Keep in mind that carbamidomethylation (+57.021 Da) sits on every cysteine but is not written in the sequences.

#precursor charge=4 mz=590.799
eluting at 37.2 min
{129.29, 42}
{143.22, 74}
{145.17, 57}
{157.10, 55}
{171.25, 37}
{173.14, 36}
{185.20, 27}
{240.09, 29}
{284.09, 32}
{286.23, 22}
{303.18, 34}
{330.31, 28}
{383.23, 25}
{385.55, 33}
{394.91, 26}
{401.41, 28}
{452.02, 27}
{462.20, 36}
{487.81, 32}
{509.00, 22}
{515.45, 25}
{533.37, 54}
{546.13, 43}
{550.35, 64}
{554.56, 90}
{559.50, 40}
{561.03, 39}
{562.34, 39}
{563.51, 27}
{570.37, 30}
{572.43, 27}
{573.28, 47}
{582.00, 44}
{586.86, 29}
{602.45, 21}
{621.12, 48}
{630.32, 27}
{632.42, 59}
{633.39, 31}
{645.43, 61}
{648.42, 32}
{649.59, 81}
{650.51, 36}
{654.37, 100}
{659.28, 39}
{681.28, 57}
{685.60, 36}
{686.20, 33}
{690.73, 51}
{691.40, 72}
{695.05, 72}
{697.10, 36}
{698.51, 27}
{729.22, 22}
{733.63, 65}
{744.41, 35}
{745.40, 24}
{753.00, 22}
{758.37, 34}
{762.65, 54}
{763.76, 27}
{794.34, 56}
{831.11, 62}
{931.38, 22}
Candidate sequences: {"SGQQVTVHYTGWLDEGGGKRGK": "99%"}
Molecular formula: C102H158N32O33 | Intensity explained: 21% | Bond coverage: 10 of 21 | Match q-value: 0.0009 | From protein: Peptidyl-prolyl cis-trans isomerase (Mchl_5109, B7KU82) | Protein positions: 46-67 | Species: Methylorubrum extorquens
Ions assigned: 145.17 = b2, 330.31 = y7++, 383.23 = b4-H2O, 394.91 = y8++, 509.00 = y10++ or y14+++, 554.56 = y15+++, 602.45 = y6, 630.32 = y12++, 659.28 = y7, 681.28 = y13++, 729.22 = b13++, 762.65 = y14++, 831.11 = y15++, 931.38 = y17++

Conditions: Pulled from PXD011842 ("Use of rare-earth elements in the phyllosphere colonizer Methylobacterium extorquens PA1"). Sample from Methylorubrum extorquens PA1. Sample conditions: strain: PA1; material: bacterial cells; setting: in planta (Arabidopsis thaliana phyllosphere). The protein sample was treated with trypsin for digestion. Recorded with HCD fragmentation (instrument: Orbitrap Fusion). Low-resolution MS/MS; allow 0.5 m/z on fragment masses.